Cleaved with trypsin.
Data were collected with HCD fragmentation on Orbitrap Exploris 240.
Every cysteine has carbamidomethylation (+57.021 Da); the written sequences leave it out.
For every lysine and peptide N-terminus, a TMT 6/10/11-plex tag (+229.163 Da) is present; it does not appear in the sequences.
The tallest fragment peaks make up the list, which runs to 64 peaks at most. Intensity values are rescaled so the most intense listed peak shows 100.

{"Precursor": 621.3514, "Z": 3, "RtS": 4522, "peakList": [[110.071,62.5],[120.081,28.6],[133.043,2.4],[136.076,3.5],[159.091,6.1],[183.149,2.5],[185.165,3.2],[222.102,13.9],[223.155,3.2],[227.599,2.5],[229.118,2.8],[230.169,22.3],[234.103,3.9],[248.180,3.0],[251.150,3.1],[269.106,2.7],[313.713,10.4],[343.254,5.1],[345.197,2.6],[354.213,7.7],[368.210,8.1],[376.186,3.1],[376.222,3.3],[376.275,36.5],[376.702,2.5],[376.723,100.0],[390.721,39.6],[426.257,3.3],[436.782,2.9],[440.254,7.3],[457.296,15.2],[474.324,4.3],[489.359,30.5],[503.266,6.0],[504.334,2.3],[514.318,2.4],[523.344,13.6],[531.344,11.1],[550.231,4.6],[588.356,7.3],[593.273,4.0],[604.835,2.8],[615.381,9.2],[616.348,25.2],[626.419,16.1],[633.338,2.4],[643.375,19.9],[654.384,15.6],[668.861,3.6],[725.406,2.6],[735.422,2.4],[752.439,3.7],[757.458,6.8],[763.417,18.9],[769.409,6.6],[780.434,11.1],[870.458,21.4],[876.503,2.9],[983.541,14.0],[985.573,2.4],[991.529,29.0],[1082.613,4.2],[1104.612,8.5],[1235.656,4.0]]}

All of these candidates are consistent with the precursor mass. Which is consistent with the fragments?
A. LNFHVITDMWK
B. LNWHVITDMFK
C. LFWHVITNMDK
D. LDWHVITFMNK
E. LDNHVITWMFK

Select B (LNWHVITDMFK).

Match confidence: 0.99
Fragment matches: 376.275 [y1+]; 523.344 [y2+]; 654.384 [y3+]; 769.409 [y4+]; 870.458 [y5+]; 983.541 [y6+]; 1082.613 [y7+]; 343.254 [b1+]; 457.296 [b2+]; 643.375 [b3+]; 780.434 [b4+]; 390.721 [b4++]; 440.254 [b5++]; 604.835 [b8++]; 615.381 [a3+]; 752.439 [a4+]; 110.071 [immonium H]; 120.081 [immonium F]; 159.091 [immonium W]; 230.169 [cleaved tag]